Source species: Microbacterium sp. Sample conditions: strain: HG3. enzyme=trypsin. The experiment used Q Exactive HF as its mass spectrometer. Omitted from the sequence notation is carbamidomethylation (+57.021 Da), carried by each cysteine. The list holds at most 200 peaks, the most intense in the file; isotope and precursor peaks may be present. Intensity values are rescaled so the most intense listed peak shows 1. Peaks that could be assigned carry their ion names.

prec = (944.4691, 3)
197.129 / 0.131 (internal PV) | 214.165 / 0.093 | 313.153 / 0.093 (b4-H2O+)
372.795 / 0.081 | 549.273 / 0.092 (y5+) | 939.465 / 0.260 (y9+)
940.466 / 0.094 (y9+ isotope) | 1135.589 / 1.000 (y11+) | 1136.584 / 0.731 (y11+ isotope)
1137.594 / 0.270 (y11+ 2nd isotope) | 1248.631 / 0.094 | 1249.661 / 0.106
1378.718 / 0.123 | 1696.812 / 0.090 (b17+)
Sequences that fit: {"AGTTVSHTDKDGNAVELPVFGSVAEAMK": "low, 60%", "something else": "low, 40%"}
Neutral mass: 2830.385 Da